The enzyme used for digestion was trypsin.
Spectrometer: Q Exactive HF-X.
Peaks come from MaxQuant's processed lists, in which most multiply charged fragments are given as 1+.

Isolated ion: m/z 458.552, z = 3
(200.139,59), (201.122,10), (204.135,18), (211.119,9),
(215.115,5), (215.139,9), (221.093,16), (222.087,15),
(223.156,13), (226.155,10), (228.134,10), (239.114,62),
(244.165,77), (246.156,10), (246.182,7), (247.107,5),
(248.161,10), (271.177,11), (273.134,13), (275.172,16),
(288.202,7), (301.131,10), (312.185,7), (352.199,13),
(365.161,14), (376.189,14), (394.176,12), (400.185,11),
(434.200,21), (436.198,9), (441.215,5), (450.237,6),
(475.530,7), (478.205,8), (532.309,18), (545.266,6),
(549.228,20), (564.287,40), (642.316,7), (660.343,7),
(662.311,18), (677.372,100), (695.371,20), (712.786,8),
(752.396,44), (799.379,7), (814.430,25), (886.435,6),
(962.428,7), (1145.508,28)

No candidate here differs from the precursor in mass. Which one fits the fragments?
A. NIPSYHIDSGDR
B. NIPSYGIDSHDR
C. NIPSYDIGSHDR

A, which is NIPSYHIDSGDR. Matched fragment ions of the b and y series: 7 for A, 4 for B and 4 for C.

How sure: 99%
Annotation: {"200.139": "a2", "228.134": "b2", "400.185": "y7++", "434.200": "y4", "549.228": "y5", "662.311": "y6", "799.379": "y7", "962.428": "y8"}